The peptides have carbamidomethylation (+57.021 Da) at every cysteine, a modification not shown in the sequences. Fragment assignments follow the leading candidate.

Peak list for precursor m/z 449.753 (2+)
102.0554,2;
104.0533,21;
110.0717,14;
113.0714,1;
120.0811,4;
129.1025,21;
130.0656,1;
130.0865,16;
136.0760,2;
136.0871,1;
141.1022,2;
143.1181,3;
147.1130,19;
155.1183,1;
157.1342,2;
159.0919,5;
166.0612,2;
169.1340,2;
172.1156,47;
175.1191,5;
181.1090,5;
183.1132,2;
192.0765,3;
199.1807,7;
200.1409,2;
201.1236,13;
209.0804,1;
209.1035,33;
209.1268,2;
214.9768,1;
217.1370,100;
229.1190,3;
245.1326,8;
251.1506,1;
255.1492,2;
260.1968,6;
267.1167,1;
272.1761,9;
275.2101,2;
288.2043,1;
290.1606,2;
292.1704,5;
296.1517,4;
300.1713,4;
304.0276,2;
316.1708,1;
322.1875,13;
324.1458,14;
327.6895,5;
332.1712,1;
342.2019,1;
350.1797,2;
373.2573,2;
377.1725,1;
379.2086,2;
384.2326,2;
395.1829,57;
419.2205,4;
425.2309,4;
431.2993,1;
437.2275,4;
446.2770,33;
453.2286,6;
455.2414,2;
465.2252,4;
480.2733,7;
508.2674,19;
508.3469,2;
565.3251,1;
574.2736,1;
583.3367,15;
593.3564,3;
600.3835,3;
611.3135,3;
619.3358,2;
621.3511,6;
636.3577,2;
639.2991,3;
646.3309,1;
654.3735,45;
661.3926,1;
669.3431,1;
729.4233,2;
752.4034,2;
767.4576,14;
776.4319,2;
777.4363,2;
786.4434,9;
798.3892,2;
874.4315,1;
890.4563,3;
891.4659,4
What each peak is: 147.1130 (y1), 260.1968 (y2), 446.2770 (y3), 583.3367 (y4), 292.1704 (y4++), 654.3735 (y5), 327.6895 (y5++), 767.4576 (y6), 384.2326 (y6++), 245.1326 (b2), 316.1708 (b3), 453.2286 (b4), 129.1025 (y1-H2O), 130.0865 (y1-NH3), 565.3251 (y4-H2O), 217.1370 (a2), 425.2309 (a4), 181.1090 (internal AH-CO), 209.1035 (internal AH), 272.1761 (internal WL-CO), 296.1517 (internal HW-CO), 300.1713 (internal WL), 322.1875 (internal IAH), 324.1458 (internal HW), 395.1829 (internal AHW), 437.2275 (internal HWL), 508.2674 (internal IAHW), 104.0533 (imm(M)), 110.0717 (imm(H)), 159.0919 (imm(W))
Peptide matches:
- MIAHWLK: 0.99
Modified residues: none
Molecular formula: C43H67N11O8S
Calculated monoisotopic mass: 897.4895 Da
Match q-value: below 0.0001
Protein: Carbamoyl phosphate synthase large chain (carB, A0AAI8QGU9)
Protein positions: 490-496
Probably mixed in: IGENIVVR, charge 2, m/z 450.27; its peaks: 175.1191 (y1), 373.2573 (y3), 600.3835 (y5), 729.4233 (y6), 786.4434 (y7)

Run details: organism=Helicobacter cinaedi CCUG 18818 = ATCC BAA-847. Sample details: strain: ATCC BAA-847. Proteins were cut into peptides with trypsin. The spectra were recorded on Q Exactive HF.